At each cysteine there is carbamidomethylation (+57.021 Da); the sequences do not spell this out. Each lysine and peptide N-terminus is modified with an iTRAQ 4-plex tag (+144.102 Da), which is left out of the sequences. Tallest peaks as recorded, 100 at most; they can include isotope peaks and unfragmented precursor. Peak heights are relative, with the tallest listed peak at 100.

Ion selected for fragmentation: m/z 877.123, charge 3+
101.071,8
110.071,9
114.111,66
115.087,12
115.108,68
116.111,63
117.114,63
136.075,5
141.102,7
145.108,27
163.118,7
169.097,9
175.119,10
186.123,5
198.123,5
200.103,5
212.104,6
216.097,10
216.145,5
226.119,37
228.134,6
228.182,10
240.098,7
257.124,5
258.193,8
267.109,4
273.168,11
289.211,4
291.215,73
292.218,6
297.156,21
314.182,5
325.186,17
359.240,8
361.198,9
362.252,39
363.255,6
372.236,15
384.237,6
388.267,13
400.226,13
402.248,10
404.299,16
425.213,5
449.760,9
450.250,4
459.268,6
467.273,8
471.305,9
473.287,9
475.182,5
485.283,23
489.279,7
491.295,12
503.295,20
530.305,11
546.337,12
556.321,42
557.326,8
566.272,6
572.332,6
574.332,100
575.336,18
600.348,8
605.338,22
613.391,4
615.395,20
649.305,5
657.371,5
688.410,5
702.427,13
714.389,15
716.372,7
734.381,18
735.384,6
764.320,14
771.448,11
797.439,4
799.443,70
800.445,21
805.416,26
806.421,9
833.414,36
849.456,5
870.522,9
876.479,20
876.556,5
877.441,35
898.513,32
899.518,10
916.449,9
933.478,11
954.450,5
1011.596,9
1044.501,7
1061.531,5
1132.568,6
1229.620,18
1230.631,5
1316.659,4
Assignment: LGSTAPQVLNTSSPAQQAENEAK
Probability: 99%
Formula: C105[13C]6H185N31[15N]2O40; Theoretical neutral mass: 2628.3599 Da; Backbone bonds with an ion: 18 of 22; Protein match: NSFL1 cofactor p47 (Nsfl1c, Q9CZ44); Organism: Mus musculus; Measured neutral mass: 2628.347 Da; Order not shown by the fragments: G2-S3, P6-Q7, N10-S12
Annotated peaks: 574.332 b5, 291.215 y1, 799.443 b7, 115.108 tag reporter, 114.111 tag reporter, 116.111 tag reporter, 117.114 tag reporter, 556.321 b5-H2O, 362.252 y2, 226.119 int PQ, 898.513 b8, 145.108 intact tag, 805.416 y6, 485.283 b4-H2O, 605.338 y4, 297.156 int APQ, 800.445 b7 13C, 503.295 b4, 1229.620 y10, 575.336 b5 13C, 734.381 y5, 325.186 int PQV, 546.337 a5, 491.295 y3, 933.478 y7, 771.448 a7, 899.518 b8 13C, 216.097 int NT, 402.248 b3, 473.287 y3-H2O, 916.449 y7-NH3, 1011.596 b9, 806.421 y6 13C, 870.522 a8, 169.097 int AP, 557.326 b5-H2O 13C, 101.071 immonium Q, 258.193 b1, 716.372 y5-H2O, 141.102 int AP-CO, 1044.501 y8-NH3, 292.218 y1 13C, 228.134 int QV, 1132.568 y9, 363.255 y2 13C, 735.384 y5 13C, 384.237 b3-H2O, 425.213 int PAQQ, 257.124 int QQ, 1061.531 y8, 200.103 int AQ, 1230.631 y10 13C, 198.123 int PQ-CO, 1316.659 y11

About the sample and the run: The sample comes from Mus musculus. Cleavage enzyme: trypsin. Acquisition was done on Q Exactive.